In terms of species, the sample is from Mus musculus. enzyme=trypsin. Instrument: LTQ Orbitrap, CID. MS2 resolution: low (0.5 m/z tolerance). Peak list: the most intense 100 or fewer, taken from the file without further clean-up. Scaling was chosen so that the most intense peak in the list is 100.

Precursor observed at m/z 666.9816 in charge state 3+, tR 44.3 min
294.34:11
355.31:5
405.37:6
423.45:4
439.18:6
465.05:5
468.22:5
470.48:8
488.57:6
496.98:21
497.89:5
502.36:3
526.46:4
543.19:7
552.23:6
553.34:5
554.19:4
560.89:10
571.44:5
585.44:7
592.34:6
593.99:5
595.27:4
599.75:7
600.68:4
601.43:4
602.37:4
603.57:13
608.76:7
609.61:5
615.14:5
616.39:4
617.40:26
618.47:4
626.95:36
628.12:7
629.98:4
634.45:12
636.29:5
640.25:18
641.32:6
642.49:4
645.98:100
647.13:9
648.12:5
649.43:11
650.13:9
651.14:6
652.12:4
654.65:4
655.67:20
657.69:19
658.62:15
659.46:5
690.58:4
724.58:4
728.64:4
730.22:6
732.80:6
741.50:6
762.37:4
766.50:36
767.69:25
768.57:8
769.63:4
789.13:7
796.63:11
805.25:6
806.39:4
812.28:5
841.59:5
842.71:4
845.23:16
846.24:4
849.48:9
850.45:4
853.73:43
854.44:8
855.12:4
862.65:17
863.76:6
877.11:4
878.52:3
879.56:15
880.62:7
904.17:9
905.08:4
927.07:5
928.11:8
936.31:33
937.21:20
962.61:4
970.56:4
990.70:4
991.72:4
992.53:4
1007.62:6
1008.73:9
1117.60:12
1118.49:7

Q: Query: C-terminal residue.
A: Lysine (K).

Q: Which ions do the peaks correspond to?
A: 294.34 is y2 +FK, 423.45 is y3 +E, 766.50 is y6 +TLE, 879.56 is y7 +I, 1007.62 is y8 +Q, 936.31 is y15^2, 634.45 is b5, 762.37 is b6 +K, 992.53 is b8 +DD, 496.98 is b8^2, 560.89 is b9^2 +Q, 853.73 is b14^2, 849.48 is a7, 617.40 is b10^2 or b5-NH3, 862.65 is y14^2 or y7-NH3, 880.62 is y7+i

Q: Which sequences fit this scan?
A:
1) KM[+15.9949]DQDKDDQITLEEFK (secure, 99%)

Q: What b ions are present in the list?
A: b5, b6, b8, b9 and b14.

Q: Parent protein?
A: Hippocalcin-like protein 4 (Hpcal4, Q8BGZ1), residues 157 to 172.

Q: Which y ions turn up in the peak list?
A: y2, y3, y6, y7, y8 and y15.